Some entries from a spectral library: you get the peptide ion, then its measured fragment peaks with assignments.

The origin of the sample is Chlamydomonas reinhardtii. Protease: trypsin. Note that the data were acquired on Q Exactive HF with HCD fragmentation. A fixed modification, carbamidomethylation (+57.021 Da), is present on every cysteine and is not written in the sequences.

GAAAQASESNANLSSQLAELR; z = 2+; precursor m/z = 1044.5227
1772.5792:9
1760.7706:11
1691.8077:10
1689.8452:27 [y16]
1672.7894:11
1618.8073:36 [y15]
1531.7615:23 [y14]
1403.7200:21
1402.7384:45 [y13]
1315.6949:17 [y12]
1245.5769:9
1201.6562:31 [y11]
1131.6119:20
1130.6224:24 [y10]
1041.5734:47
1027.5585:16
1026.5742:23
1016.5742:23 [y9]
1000.5638:9
965.4835:10
903.4889:47 [y8]
838.4025:14
837.3869:29
816.4609:23 [y7]
729.4283:11 [y6]
601.3671:13 [y5]
533.1751:11
488.2862:31 [y4]
417.2455:31 [y3]
399.2024:15 [b5]
398.1713:12
382.1735:21 [b5-NH3]
380.1568:20
342.1784:25 [internal AAAQ]
311.1369:19
288.2028:43 [y2]
283.1418:11
271.1398:64 [b4]
243.1465:26 [a4]
227.1765:9
226.1184:13
204.0866:71
200.1031:75 [b3]
199.1810:13
186.0766:20
177.0759:16
175.1191:78 [y1]
168.0657:51
161.0811:13
159.0653:13
147.1017:14
145.0493:37
143.0815:9 [internal AA]
138.0550:100
136.0754:13
129.0661:12 [b2]
127.0391:31
126.0552:29
116.1763:12
116.0655:67
116.0562:18
111.0446:14
109.0291:12
101.0716:11 [a2]
Confidence: 99%